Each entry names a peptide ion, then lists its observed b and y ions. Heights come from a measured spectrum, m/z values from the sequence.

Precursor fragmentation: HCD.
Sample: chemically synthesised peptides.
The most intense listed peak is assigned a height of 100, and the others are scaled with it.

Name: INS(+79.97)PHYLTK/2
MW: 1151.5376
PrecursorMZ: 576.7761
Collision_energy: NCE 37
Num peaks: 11
147.1128 91 y1
228.1343 27 b2
248.1605 100 y2
331.1870 7 y5²⁺
361.2445 23 y3
379.7134 29 y6²⁺
395.1326 13 b3
524.3079 88 y4
629.2443 9 b5
661.3668 45 y5
758.4196 84 y6

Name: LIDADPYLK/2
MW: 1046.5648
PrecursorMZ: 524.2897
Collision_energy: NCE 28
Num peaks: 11
147.1128 2 y1
227.1754 18 b2
260.1969 3 y2
342.2024 5 b3
467.7477 2 y8²⁺
520.3130 36 y4
528.2664 1 b5
635.3399 4 y5
706.3770 10 y6
821.4039 100 y7
934.4880 12 y8

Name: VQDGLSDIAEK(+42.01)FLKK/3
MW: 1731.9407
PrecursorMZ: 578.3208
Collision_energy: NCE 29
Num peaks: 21
147.1128 4 y1
228.1343 16 b2
275.2078 3 y2
343.1612 3 b3
388.2918 2 y3
453.2764 2 y7²⁺
509.8184 4 y8²⁺
535.3602 3 y4
567.3319 4 y9²⁺
610.8479 23 y10²⁺
667.3900 5 y11²⁺
695.9006 22 y12²⁺
705.4658 4 y5
715.3257 2 b7
753.4141 100 y13²⁺
817.4434 18 y14²⁺
834.5084 7 y6
905.5455 16 y7
1018.6295 5 y8
1133.6565 5 y9
1220.6885 7 y10

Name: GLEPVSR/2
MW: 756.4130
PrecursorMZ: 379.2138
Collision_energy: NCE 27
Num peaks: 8
171.1128 31 b2
175.1190 6 y1
229.6397 16 y4²⁺
262.1510 19 y2
300.1554 3 b3
361.2194 8 y3
458.2722 100 y4
587.3148 31 y5

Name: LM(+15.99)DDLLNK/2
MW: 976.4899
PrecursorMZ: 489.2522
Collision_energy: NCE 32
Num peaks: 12
147.1128 23 y1
261.1267 19 b2
261.1557 67 y2
374.2398 26 y3
376.1537 7 b3
432.7102 9 y7²⁺
487.3239 23 y4
491.1806 31 b4
602.3508 21 y5
604.2647 17 b5
717.3777 100 y6
864.4131 61 y7

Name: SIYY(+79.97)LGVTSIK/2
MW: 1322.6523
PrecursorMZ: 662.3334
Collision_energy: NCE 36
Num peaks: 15
147.1128 33 y1
201.1234 68 b2
260.1969 19 y2
347.2289 41 y3
364.1867 21 b3
448.2766 78 y4
547.3450 17 y5
562.2754 23 y9²⁺
604.3665 89 y6
607.2164 13 b4
717.4505 100 y7
777.3219 6 b6
960.4802 62 y8
977.4380 2 b8
1123.5435 62 y9